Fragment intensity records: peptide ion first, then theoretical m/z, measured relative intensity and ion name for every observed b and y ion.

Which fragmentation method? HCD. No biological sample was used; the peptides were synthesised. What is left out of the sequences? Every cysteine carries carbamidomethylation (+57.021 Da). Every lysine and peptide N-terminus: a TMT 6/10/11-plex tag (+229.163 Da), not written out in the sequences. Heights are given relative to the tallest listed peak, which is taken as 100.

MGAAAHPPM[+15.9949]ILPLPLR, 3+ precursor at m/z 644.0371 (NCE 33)
175.119 18 y1+
298.200 2 y5++
354.742 1 y6++
361.211 5 b1+
384.705 29 b6++
385.256 8 y3+
418.232 2 b2+
433.231 6 b7++
489.269 5 b3+
498.340 2 y4+
533.328 15 y9++
555.275 8 b9++
560.306 19 b4+
581.854 100 y10++
595.393 70 y5+
611.817 10 b10++
631.344 71 b5+
650.384 3 y11++
668.359 14 b11++
708.477 29 y6+
768.402 54 b6+
773.428 5 b13++
821.561 23 y7+
968.596 3 y8+
1065.649 9 y9+
1162.702 6 y10+

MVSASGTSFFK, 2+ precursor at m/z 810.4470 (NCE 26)
361.211 47 b1+
376.276 23 y1+
460.279 44 b2+
523.344 30 y2+
547.311 16 b3+
618.348 32 b4+
670.413 13 y3+
705.380 35 b5+
757.445 25 y4+
858.492 17 y5+
863.449 26 b7+
915.514 38 y6+
950.481 15 b8+
1002.546 52 y7+
1073.583 26 y8+
1097.550 20 b9+
1160.615 100 y9+
1244.618 21 b10+
1259.683 71 y10+

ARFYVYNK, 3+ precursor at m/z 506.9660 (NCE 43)
229.158 100 b2++
301.207 24 b1+
302.692 21 b3++
376.276 82 y1+
384.224 36 b4++
433.758 19 b5++
457.308 12 b2+
490.319 92 y2+
515.290 11 b6++
572.311 9 b7++
604.377 5 b3+
609.845 1 y7++
653.382 69 y3+
752.450 15 y4+
767.440 12 b4+
866.509 9 b5+
915.514 5 y5+
1029.572 3 b6+
1062.582 3 y6+
1143.615 4 b7+

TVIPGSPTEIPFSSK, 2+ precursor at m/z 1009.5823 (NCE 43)
331.218 74 b1+
376.276 13 y1+
430.286 100 b2+
463.308 10 y2+
543.370 48 b3+
550.340 16 y3+
697.408 8 y4+
784.477 6 b6+
794.461 67 y5+
907.545 7 y6+
1036.588 1 y7+
1111.620 3 b9+
1234.688 2 y9+
1475.794 2 y12+

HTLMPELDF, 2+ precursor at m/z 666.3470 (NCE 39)
166.086 28 y1+
281.113 26 y2+
356.704 17 b4++
367.229 32 b1+
394.197 3 y3+
405.231 3 b5++
468.277 54 b2+
469.752 6 b6++
581.361 100 b3+
620.293 5 y5+
712.401 95 b4+
809.454 1 b5+
938.497 18 b6+
1051.581 1 b7+
1166.608 2 b8+

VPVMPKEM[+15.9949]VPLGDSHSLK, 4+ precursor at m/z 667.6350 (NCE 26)
329.239 48 b1+
357.229 27 y4++
376.276 26 y1+
400.745 95 y5++
458.258 3 y6++
486.769 5 y7++
489.360 44 y2+
525.360 6 b3+
555.859 4 b6++
576.392 97 y3+
591.838 20 y9++
620.380 6 b7++
641.372 6 y10++
656.400 16 b4+
671.380 17 y14+++
693.898 13 b8++
698.049 45 b15+++
713.451 9 y4+
727.060 52 b16+++
743.432 47 b9++
764.755 8 b17+++
780.434 83 y17+++
800.483 3 y5+
848.501 9 b11++
877.011 3 b12++
934.525 100 b13++
972.531 4 y7+
978.041 35 b14++
1182.668 7 y9+

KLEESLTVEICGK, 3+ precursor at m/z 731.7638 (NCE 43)
294.218 15 b1++
297.168 7 y3++
350.760 8 b2++
376.276 44 y1+
415.281 39 b3++
433.297 64 y2+
479.802 66 b4++
523.318 100 b5++
579.860 41 b6++
587.428 19 b1+
593.328 78 y3+
630.384 38 b7++
679.918 5 b8++
700.512 4 b2+
706.412 25 y4+
744.440 4 b9++
829.555 9 b3+
835.455 18 y5+
934.523 8 y6+
958.597 11 b4+
1035.571 4 y7+
1045.629 10 b5+
1158.714 5 b6+
1259.761 3 b7+

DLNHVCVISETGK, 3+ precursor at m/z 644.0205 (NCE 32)
345.197 5 b1+
355.195 83 b4++
376.276 7 y1+
404.729 38 b5++
433.297 26 y2+
458.281 2 b2+
484.745 100 b6++
534.279 43 b7++
534.345 29 y3+
572.324 33 b3+
590.821 12 b8++
634.337 5 b9++
663.387 24 y4+
698.858 2 b10++
709.383 31 b4+
750.419 76 y5+
808.451 14 b5+
863.504 38 y6+
962.572 12 y7+
1122.603 19 y8+

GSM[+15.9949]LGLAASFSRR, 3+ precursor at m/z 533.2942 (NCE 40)
166.114 3 y2++
175.119 100 y1+
283.164 7 y4++
287.192 4 b1+
326.680 9 y5++
331.220 3 y2+
362.198 12 y6++
374.224 16 b2+
397.717 19 y7++
418.252 6 y3+
454.259 6 y8++
482.770 9 y9++
521.259 38 b3+
539.312 10 y10++
565.320 6 y4+
634.343 10 b4+
652.353 17 y5+
691.365 38 b5+
723.390 16 y6+
794.427 13 y7+
804.449 7 b6+
875.486 1 b7+
907.511 19 y8+
946.523 3 b8+
964.532 6 y9+

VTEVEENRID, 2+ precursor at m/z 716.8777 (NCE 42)
247.129 6 y2+
329.239 43 b1+
403.230 7 y3+
430.286 24 b2+
517.273 46 y4+
559.329 100 b3+
593.817 36 b8++
646.315 21 y5+
658.397 57 b4+
775.358 9 y6+
787.440 74 b5+
874.427 29 y7+
916.482 44 b6+
1030.525 31 b7+
1104.517 41 y9+

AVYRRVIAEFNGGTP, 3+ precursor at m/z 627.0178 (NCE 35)
116.071 100 y1+
217.118 11 y2+
301.207 3 b1+
400.276 3 b2+
438.274 4 b5++
544.351 3 b7++
563.339 3 b3+
644.390 16 b9++
717.925 4 b10++
774.946 13 b11++
803.457 10 b12++
831.968 39 b13++
882.491 14 b14++

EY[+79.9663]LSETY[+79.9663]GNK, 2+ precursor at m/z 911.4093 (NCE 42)
359.213 100 b1+
376.276 52 y1+
490.319 16 y2+
547.340 41 y3+
602.242 52 b2+
715.327 28 b3+
790.370 9 y4+
802.359 10 b4+
891.417 13 y5+
931.401 17 b5+
1020.460 2 y6+
1032.449 4 b6+
1107.492 9 y7+
1220.576 3 y8+

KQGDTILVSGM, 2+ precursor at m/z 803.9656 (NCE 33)
150.058 4 y1+
207.080 3 y2+
294.112 5 y3+
393.180 1 y4+
494.795 21 b5++
551.337 55 b6++
587.428 2 b1+
607.879 100 b7++
657.413 41 b8++
700.929 13 b9++
729.440 5 b10++
887.535 3 b4+
988.583 2 b5+
1101.667 4 b6+
1214.751 4 b7+
1313.819 1 b8+

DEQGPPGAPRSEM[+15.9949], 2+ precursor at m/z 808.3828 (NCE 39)
166.053 11 y1+
345.197 100 b1+
474.240 74 b2+
602.298 60 b3+
617.823 20 b10++
635.282 6 y5+
659.320 86 b4+
661.339 11 b11++
725.860 23 b12++
756.373 17 b5+
853.425 3 b6+
860.393 3 y8+
910.447 31 b7+
957.446 6 y9+
981.484 46 b8+
1014.467 3 y10+
1078.537 20 b9+